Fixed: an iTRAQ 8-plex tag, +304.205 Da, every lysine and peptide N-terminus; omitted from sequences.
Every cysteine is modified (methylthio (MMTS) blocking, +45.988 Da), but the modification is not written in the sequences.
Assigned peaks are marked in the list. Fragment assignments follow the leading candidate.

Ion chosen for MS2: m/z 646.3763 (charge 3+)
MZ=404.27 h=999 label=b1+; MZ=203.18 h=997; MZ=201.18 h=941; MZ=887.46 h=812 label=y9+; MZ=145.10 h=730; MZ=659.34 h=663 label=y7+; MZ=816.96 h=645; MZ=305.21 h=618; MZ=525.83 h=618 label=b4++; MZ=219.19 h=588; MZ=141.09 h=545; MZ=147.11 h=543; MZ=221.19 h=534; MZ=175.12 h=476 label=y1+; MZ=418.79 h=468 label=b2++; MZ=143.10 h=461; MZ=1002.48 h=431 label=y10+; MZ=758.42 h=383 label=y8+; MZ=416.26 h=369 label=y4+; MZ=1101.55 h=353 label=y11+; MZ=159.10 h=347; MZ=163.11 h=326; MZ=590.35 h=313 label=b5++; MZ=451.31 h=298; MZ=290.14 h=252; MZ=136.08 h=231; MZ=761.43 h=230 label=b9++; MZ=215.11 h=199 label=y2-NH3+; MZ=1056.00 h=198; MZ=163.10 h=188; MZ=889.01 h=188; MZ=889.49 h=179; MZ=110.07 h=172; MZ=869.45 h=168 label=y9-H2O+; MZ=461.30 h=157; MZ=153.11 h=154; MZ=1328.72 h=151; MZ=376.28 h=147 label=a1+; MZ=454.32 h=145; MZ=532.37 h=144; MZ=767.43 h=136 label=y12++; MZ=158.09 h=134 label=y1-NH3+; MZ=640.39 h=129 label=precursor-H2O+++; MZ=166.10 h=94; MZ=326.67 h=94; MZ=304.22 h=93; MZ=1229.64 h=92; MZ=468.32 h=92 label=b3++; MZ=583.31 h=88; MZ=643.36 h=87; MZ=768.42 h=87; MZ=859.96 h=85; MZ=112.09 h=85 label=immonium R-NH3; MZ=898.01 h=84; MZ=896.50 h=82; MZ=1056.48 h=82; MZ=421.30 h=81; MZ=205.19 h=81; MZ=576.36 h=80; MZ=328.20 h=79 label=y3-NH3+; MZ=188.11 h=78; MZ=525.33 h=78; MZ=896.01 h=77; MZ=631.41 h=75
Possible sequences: {"VKVDEVGGEALGR": 0.99}
Modified residues: only the fixed ones
Chemical formula: C70[13C]14H145N23[15N]2O26
Intensity explained: 39%
Backbone bonds with an ion: 8 of 12
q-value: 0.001
Order not shown by the fragments: G7-E9, A10-G12

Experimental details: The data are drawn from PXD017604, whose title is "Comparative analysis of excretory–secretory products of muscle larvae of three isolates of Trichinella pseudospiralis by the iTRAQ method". This sample is of Trichinella pseudospiralis origin. Conditions of this sample: material: excretory-secretory products of muscle larvae; time: muscle larva stage; isolates mixed: USA, Australia, Russia (2 channels each). Proteins were cut into peptides with trypsin. The instrument was Q Exactive.